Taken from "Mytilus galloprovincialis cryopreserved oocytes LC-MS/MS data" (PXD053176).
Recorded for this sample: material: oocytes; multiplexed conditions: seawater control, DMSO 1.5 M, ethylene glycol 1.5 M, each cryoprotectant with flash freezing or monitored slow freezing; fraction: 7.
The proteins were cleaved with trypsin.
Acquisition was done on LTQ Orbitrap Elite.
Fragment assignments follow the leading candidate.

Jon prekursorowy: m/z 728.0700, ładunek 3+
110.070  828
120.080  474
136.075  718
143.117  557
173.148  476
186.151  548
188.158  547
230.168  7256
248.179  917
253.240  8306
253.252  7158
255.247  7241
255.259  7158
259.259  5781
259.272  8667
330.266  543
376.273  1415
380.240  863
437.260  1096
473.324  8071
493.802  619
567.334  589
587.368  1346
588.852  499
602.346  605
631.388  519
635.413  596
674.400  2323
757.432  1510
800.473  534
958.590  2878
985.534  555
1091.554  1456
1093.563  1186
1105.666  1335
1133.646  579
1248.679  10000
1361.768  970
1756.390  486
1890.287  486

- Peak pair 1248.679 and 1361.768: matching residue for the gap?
  The match is leucine or isoleucine (L/I): gap 113.089, residue mass 113.084.

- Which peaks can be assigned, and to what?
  {"y1": 376.27, "y2": 473.32, "y3": 587.37, "y4": 674.40, "b3++": 380.24, "b4++": 437.26, "b5++": 493.80, "b6++": 567.33, "b7": 1248.68, "b8": 1361.77, "y5-CH4SO": 757.43, "Imm-F": 120.08, "whole tag": 230.17}

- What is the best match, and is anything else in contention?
  [TMT6plex]-GK[TMT6plex]DNLFDLM[Oxidation]SNPK[TMT6plex]
Chance of being right: 99%

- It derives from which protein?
  Vitellogenin (MGAL_10B083961, A0A8B6F3S5), residues 1328 to 1340.

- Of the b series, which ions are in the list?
  b3, b4, b5, b6, b7 and b8.

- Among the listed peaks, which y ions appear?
  y1, y2, y3 and y4.

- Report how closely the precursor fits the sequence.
  The computed m/z is 728.0764; the error is therefore -8.7 ppm.